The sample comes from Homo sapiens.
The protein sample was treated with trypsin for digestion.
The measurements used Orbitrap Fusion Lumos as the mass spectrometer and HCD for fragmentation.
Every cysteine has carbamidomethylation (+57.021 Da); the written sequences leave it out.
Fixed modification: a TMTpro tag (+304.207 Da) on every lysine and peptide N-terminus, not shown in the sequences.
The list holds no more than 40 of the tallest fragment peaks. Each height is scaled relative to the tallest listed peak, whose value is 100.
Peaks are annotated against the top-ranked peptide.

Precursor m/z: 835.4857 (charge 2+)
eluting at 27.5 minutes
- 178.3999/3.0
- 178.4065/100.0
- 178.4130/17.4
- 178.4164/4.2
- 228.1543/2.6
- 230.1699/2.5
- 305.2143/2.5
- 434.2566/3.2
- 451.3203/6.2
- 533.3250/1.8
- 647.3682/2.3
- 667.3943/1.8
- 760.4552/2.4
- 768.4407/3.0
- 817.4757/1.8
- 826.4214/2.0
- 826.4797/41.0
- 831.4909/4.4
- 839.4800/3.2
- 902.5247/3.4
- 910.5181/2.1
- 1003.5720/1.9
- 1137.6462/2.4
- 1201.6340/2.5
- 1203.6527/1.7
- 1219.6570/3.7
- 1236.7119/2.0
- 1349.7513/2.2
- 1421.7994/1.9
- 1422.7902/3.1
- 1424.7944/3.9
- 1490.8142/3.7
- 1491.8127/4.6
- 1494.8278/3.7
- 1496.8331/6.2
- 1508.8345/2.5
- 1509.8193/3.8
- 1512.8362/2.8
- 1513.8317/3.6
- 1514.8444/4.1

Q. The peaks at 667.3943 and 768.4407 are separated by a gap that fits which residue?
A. Peak-to-peak difference 101.0464; matches threonine (T), residue mass 101.0477.

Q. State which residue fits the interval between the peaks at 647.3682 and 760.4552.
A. Measured gap 113.0870 versus residue mass 113.0841: a match to leucine or isoleucine (L/I).

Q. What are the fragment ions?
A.
451.3203	y1 +K
667.3943	y3 +TD
768.4407	y4 +T
839.4800	y5 +A
910.5181	y6 +A
1137.6462	y8 +NL
1236.7119	y9 +V
434.2566	b1 +E
533.3250	b2 +V
647.3682	b3 +N
760.4552	b4 +L
831.4909	b5 +A
902.5247	b6 +A
1003.5720	b7 +T
1219.6570	b9 +TD
1201.6340	b9-H2O
826.4797	p-H2O^2
305.2143	whole tag

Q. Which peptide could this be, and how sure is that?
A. EVNLAATTDK
Confidence: 99%

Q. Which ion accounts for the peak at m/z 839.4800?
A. At m/z 839.4800 the ion is y5, which denotes the last 5 residues (ATTDK), charge 1+.

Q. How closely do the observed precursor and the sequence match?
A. The expected m/z is 835.4844, making the error +1.5 ppm.

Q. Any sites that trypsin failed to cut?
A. Zero.

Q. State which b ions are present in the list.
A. b1, b2, b3, b4, b5, b6, b7 and b9.